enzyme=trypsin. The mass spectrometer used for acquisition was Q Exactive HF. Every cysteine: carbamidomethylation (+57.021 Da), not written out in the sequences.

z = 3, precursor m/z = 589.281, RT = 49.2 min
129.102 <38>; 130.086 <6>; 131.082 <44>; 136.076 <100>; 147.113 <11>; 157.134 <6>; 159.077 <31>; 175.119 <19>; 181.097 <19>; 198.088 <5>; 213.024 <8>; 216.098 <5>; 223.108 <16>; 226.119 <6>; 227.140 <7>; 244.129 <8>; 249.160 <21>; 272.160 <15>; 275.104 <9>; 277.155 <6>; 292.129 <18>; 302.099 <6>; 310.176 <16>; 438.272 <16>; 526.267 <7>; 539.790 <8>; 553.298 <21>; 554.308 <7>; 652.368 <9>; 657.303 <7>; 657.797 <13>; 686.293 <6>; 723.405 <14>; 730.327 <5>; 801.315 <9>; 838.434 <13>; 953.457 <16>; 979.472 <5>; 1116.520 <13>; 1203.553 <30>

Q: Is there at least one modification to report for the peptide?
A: None.

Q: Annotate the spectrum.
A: 129.102 [y1-H2O], 130.086 [y1-NH3], 131.082 [a2], 136.076 [immonium Y], 147.113 [y1], 159.077 [b2], 198.088 [QS-H2O internal], 216.098 [QS internal], 244.129 [DK internal], 272.160 [b3], 277.155 [y4 2+], 292.129 [YQ internal], 302.099 [DDA internal], 310.176 [y2], 438.272 [y3], 553.298 [y4], 652.368 [y5], 657.303 [y11-H2O 2+], 657.797 [y11-NH3 2+], 723.405 [y6], 838.434 [y7], 953.457 [y8], 1116.520 [y9], 1203.553 [y10]

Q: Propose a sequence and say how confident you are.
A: SALYQSYDDAVDKYK
Assignment confidence: 0.99
Lower-ranked matches: none in contention

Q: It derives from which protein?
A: Dolichyl-diphosphooligosaccharide--protein glycosyltransferase subunit 1 (DPMN_005286, A0A9D4MRV9), residues 488 to 502.

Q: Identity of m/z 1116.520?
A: m/z 1116.520, ion y9, the last 9 residues (YDDAVDKYK), charge 1+.

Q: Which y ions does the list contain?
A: y1, y2, y3, y4, y5, y6, y7, y8, y9 and y10.